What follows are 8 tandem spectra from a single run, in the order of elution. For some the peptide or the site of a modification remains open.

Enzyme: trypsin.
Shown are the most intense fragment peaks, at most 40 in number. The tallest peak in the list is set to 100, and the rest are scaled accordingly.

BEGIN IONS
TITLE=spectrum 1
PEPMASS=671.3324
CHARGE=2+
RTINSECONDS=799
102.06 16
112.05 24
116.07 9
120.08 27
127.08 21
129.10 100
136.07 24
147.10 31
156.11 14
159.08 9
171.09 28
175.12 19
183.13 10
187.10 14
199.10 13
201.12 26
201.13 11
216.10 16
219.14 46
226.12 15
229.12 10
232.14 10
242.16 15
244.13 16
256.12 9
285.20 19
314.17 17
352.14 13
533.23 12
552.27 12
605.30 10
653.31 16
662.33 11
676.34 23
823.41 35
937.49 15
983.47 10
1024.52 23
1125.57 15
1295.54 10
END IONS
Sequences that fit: {"TNTSLFANSTQR with an M+2 precursor": 0.80}
Assignments: {"175.12": "y1", "216.10": "b2", "605.30": "y5", "676.34": "y6", "823.41": "y7"}

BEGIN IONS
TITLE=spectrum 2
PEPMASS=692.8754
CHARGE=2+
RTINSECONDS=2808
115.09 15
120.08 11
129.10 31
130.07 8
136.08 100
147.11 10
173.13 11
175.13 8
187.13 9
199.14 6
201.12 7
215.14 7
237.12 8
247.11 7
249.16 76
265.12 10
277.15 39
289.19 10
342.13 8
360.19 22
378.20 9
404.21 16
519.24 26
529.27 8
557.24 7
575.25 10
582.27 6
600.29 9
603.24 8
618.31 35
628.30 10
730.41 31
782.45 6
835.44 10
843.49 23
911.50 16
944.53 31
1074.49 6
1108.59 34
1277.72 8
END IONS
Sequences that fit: {"YLYTLIVN(deam)DAAK": 0.85, "YLYTLIVNDAAK with an M+1 precursor": 0.05}
Deamidation and a 13C precursor both add about 1 Da.
Modified residues: deamidation on N8; Precursor error: +5.5 ppm; Bond coverage: 6 of 11
Assignments under the best match: {"136.08": "immonium Y", "147.11": "y1", "201.12": "y2-NH3", "237.12": "int YT-CO", "247.11": "int YT-H2O", "249.16": "a2", "265.12": "int YT", "277.15": "b2", "289.19": "y3", "378.20": "int LYT", "404.21": "y4", "519.24": "y5", "618.31": "y6", "1108.59": "y10"}

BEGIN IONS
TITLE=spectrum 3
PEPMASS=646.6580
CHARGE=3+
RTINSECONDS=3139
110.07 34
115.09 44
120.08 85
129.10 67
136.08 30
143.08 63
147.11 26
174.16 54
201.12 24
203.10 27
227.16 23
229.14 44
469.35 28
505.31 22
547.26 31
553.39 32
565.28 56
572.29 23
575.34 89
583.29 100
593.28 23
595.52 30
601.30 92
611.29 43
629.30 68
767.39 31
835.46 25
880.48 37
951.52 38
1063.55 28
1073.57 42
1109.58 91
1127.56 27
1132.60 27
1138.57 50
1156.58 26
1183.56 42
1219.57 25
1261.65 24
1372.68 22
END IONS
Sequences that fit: {"AAATSFQEFESTLHSIAK": 0.60}
Assignments: {"110.07": "immonium H", "115.09": "a2", "120.08": "immonium F", "143.08": "b2", "147.11": "y1", "201.12": "y2-NH3", "1132.60": "y10", "1261.65": "y11", "1372.68": "y12-NH3"}

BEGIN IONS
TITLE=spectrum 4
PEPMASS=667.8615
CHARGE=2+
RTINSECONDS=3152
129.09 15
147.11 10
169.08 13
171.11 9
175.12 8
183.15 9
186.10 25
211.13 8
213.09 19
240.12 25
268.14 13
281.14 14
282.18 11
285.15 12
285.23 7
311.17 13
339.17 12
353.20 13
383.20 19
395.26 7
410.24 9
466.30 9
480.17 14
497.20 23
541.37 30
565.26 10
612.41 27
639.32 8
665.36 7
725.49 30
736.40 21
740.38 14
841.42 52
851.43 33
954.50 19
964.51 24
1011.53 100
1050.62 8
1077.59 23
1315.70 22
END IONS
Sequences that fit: {"QQLLDATEIFR with an M+1 precursor": 0.99}
Modified residues: none; Bond coverage: 6 of 10
Assignments: {"175.12": "y1", "665.36": "y5", "736.40": "y6", "851.43": "y7", "964.51": "y8", "1077.59": "y9"}

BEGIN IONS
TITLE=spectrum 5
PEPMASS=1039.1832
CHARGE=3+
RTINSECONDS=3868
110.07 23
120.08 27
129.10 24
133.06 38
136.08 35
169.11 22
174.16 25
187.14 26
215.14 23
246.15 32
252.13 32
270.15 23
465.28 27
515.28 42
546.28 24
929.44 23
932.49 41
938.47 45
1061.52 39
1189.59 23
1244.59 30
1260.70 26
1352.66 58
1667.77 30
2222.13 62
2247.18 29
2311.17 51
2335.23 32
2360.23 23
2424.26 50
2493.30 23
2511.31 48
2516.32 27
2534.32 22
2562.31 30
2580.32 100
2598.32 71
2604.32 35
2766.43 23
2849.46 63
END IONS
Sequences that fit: {"LLPQSNTTLSSFSTDGIYQESWIDNAVK with an M+1 precursor": 0.60}
Assignments: {"120.08": "immonium F", "129.10": "y1-H2O", "136.08": "immonium Y", "546.28": "y5", "932.49": "y8", "1061.52": "y9", "1189.59": "y10", "1352.66": "y11"}

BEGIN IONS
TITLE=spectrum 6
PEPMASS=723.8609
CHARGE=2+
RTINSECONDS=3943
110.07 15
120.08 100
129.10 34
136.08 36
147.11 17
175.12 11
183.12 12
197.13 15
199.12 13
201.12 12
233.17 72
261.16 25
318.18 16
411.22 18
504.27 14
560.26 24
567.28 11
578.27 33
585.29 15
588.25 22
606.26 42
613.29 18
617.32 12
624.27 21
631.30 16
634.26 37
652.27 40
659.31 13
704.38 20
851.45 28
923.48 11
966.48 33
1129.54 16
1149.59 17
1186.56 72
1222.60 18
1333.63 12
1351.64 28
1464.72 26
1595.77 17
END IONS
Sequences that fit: {"LFGYDFSIEDLK": 0.99}
Modified residues: none; Precursor error: -0.4 ppm; Bond coverage: 8 of 11; Specificity: one end was not made by the enzyme
Assignments: {"120.08": "immonium F", "136.08": "immonium Y", "147.11": "y1", "233.17": "a2", "261.16": "b2", "318.18": "b3", "504.27": "y4", "704.38": "y6", "851.45": "y7", "966.48": "y8", "1129.54": "y9", "1186.56": "y10", "1333.63": "y11"}

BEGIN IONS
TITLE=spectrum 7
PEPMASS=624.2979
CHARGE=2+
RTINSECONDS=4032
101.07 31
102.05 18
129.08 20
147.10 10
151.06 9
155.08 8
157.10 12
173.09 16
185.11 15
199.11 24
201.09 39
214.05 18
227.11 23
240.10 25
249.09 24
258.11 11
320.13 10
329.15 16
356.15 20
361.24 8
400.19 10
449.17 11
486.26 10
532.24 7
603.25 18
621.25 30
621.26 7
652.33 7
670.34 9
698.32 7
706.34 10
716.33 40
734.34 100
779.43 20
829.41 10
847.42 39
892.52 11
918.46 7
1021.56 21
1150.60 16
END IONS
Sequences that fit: unassigned

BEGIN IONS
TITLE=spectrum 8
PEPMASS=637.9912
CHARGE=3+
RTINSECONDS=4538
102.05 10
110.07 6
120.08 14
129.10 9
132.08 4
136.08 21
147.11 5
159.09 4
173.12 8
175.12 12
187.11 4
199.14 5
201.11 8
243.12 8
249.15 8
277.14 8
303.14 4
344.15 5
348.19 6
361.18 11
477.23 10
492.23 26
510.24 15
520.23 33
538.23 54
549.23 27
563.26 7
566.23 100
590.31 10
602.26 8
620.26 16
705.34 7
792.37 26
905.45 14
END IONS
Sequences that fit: {"YLAEITSEVISDLENSK with an M+1 precursor": 0.90}
Modified residues: none; Bond coverage: 7 of 16
Assignments: {"102.05": "immonium E", "129.10": "y1-H2O", "136.08": "immonium Y", "147.11": "y1", "348.19": "b3", "477.23": "b4", "590.31": "b5", "705.34": "y6", "792.37": "y7", "905.45": "y8"}